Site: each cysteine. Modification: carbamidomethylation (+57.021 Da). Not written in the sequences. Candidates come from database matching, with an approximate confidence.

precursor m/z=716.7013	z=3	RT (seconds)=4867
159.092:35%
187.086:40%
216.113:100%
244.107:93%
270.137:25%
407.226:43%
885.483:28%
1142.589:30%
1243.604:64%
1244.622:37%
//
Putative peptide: GWFNSSLITSVANHGVAPYK - toss-up
Measured neutral mass: 2147.082 Da
Matched peaks:
216.113 → a2
244.107 → b2
407.226 → y3
159.092 → imm. W
1142.589 → y11

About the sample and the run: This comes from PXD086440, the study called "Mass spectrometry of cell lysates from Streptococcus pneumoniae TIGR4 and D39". The study covers Streptococcus pneumoniae TIGR4 and Streptococcus pneumoniae D39. Filtered lysates separated on Superdex 75 SEC; fractions 4-5 concentrated (10 kDa cutoff), run on 12% SDS-PAGE, Coomassie-stained bands excised and trypsin-digested; LC-MS/MS on Q Exactive HF. Conditions of this sample: strain: D39; genotype: wild type; material: cell lysate; extract: size-exclusion fractions 4-5, >10 kDa, SDS-PAGE band. enzyme=trypsin. The instrument used was Q Exactive HF.